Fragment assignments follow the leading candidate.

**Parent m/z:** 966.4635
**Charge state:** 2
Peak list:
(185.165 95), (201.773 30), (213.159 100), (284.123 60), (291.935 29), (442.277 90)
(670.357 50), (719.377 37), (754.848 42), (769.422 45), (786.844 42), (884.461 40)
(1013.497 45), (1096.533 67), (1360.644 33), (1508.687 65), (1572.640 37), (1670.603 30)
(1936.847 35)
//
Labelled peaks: {"b2": 213.16, "a2": 185.17, "y4": 442.28, "y10-CH4SO": 1096.53, "y14-CH4SO": 1508.69, "PDA internal": 284.12, "y6": 670.36, "y9": 1013.50, "y7": 769.42, "y14²⁺": 786.84, "y14-CH4SO²⁺": 754.85, "y8": 884.46}
Proposed sequence: VIFPDAEM(ox)EDVNNPGLR (fairly confident)
Modifications: oxidation on M8; Formula: C83H130N22O29S; Calculated mass: 1930.9095 Da; Share of listed intensity explained: 76%; Cleavages seen: 7 of 16; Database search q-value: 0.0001

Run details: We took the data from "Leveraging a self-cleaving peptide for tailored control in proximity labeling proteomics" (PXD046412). Origin (species): Homo sapiens. The sample: material: cells; extract: streptavidin pull-down of biotinylated proteins. Digestion was done with trypsin. Spectrometer: Q Exactive HF. Fragments with a clear isotope pattern were recalculated as singly charged ions.